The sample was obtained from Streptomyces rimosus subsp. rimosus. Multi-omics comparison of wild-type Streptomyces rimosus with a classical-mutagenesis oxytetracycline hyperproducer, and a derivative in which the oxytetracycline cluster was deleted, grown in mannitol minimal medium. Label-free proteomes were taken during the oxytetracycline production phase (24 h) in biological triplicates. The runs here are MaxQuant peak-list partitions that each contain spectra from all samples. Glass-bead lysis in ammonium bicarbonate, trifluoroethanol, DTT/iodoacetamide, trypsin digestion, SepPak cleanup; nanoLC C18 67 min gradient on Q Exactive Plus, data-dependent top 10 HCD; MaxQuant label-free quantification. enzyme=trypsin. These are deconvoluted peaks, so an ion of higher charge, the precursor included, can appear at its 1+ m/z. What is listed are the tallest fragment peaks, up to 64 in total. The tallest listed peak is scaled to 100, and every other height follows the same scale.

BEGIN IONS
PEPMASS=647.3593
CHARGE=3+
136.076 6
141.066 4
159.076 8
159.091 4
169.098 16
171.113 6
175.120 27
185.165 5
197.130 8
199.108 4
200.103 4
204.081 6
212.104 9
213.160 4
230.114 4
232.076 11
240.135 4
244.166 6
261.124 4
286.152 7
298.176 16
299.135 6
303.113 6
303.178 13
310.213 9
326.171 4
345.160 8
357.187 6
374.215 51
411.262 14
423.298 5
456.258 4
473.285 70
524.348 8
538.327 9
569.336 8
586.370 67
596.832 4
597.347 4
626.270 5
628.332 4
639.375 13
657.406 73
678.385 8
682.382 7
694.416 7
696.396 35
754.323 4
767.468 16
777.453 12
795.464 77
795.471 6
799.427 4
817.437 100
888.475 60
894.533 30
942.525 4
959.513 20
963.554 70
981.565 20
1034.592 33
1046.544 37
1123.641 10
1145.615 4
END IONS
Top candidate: TPVILDGVVSAAC(cam)ALVAQR
Chance of being right: 0.99
PTMs: carbamidomethylation on C13
Formula: C84H146N24O26S
Bonds covered: 17 of 18
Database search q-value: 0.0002
Protein: Nicotinate-nucleotide--dimethylbenzimidazole phosphoribosyltransferase (cobU1, A0ABY3Z9E9)
Residues: 264-282
Interpreted peaks: y1+ 175.120, y2+ 303.178, y3+ 374.215, y4+ 473.285, y5+ 586.370, y6+ 657.406, y7+ 817.437, y8+ 888.475, y9+ 959.513, y10+ 1046.544, y11+ 1145.615, b2+ 199.108, b3+ 298.176, b4+ 411.262, b5+ 524.348, b6+ 639.375, b7+ 696.396, b8+ 795.464, b9+ 894.533, b10+ 981.565, b12+ 1123.641, y2-NH3+ 286.152, y3-NH3+ 357.187, y4-NH3+ 456.258, b7-H2O+ 678.385, b8-H2O+ 777.453, b10-H2O+ 963.554, b11-H2O+ 1034.592, a2+ 171.113, a8+ 767.468, internal SA-H2O 141.066, internal SA 159.076, internal VI-CO 185.165, internal PV 197.130, internal AQ 200.103, internal AC(cam)-CO 204.081, internal SAA-H2O 212.104, internal VI 213.160, internal SAA 230.114, internal AC(cam) 232.076, internal AAC(cam) 303.113, internal PVI 310.213, internal C(cam)AL 345.160, internal PVIL 423.298, internal PVILD 538.327